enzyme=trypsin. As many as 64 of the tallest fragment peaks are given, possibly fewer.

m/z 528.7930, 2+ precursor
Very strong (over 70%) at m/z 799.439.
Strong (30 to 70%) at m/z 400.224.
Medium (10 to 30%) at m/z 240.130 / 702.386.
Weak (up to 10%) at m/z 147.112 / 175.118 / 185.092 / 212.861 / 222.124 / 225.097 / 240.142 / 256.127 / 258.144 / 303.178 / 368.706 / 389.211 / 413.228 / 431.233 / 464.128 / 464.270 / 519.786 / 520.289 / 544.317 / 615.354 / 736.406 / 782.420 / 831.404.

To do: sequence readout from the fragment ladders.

Precursor m/z = 528.7930, charge = 2+, neutral mass = 1055.571 Da.

y series | from C-terminus | start H2O + H+ (19.018):
y1 175.118: +156.100 = R
y2 303.178: +128.060 = Q
y3 431.233: +128.055 = Q
y4 544.317: +113.084 = L/I
y5 615.354: +71.037 = A
y6 702.386: +87.032 = S
y7 799.439: +97.053 = P
What remains between the final y ion and the whole peptide (MH+)? 257.14 = a gap that could be E + K, or R + T

That gives (257.14 Da)PSALQQR; these steps do not settle the rest. Read L as L or I.

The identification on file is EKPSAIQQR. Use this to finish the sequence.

EK accounts for the 257.14 gap (calc. 257.138).
Its calculated mass is 1055.572 Da, and the precursor gives 1055.571.

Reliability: 0.99
Peak assignments: {"y1": 175.118, "internal PS": 185.092, "b2-H2O": 240.130, "internal PSA": 256.127, "b2": 258.144, "y2": 303.178, "y7²⁺": 400.224, "y3": 431.233, "y8²⁺": 464.270, "p-H2O²⁺": 519.786, "y4": 544.317, "y5": 615.354, "y6": 702.386, "y7": 799.439}